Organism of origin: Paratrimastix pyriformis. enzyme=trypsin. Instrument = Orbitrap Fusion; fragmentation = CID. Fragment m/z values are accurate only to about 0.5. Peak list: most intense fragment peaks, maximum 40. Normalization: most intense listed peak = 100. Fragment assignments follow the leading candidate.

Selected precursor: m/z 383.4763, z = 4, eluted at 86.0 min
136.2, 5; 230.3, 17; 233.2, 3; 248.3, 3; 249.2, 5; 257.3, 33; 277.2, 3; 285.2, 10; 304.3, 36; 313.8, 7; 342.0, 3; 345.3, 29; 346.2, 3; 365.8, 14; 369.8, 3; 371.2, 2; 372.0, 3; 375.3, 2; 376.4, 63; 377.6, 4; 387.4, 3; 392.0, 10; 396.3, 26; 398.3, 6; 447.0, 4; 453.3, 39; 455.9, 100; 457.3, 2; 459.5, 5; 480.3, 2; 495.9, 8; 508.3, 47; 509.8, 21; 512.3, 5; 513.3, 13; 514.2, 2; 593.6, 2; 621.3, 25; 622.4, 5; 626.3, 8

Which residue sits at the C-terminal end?
It is lysine (K).

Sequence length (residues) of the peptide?
8 residues in total.

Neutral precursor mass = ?
In daltons, 1529.876, from (m/z − 1.00728) × 4.

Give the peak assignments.
136.2 imm. Y | 257.3 y2(2+) | 304.3 y5(3+) | 345.3 b1 | 376.4 y1 | 377.6 y1+i | 387.4 y4(2+) | 396.3 y7(3+) | 453.3 b5(2+) | 455.9 y5(2+) | 480.3 a2 | 508.3 b2 | 509.8 b6(2+) | 512.3 y6(2+) | 513.3 y2 | 514.2 y2+i | 621.3 b3 | 622.4 b3+i | 626.3 y3

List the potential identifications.
[+229.1629]-DYLHFIHK[+229.1629]
Estimated probability: 0.99
Alternatives: nothing close